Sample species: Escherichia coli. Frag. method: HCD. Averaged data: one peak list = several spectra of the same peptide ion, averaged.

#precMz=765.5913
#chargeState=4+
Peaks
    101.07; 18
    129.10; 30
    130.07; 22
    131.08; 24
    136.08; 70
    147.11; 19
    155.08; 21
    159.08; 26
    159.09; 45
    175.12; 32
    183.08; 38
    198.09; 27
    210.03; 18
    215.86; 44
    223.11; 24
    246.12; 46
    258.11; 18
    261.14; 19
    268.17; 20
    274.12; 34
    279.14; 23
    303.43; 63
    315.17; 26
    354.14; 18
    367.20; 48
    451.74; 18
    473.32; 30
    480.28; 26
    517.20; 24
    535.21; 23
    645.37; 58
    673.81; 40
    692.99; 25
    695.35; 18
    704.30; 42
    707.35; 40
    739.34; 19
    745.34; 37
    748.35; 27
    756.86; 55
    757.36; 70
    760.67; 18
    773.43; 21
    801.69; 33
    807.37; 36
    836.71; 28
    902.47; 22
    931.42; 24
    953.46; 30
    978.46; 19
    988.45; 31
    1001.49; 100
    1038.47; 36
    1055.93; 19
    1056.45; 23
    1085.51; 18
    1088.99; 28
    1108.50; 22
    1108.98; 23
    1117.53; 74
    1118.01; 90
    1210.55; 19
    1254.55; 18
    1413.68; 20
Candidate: GTGSSYSWGTTNM(ox)YHPDAIDEQGDGKIR (90%)
Modifications: oxidation on M13 | Calculated mass: 3058.3363 Da | Order not fixed by the main ion series: G1-T2, G3-S7, T11-H15, P16-D20, G23-D24, G25-I27
Interpreted peaks: 175.12 y1, 473.32 y4, 645.37 y6, 773.43 y7, 902.47 y8, 451.74 y8^2, 1413.68 y13, 707.35 y13^2, 1038.47 y18^2, 1088.99 y19^2, 1117.53 y20^2, 745.34 y20^3, 1210.55 y21^2, 807.37 y21^3, 159.08 b2, 1085.51 y20-CH4SO^2, 1108.50 y20-H2O^2, 198.09 b3-H2O, 535.21 b6-H2O, 131.08 a2, 101.07 Imm-Q, 136.08 Imm-Y, 159.09 Imm-W, 1108.98 y20-H2O^2 M+1, 1118.01 y20^2 M+1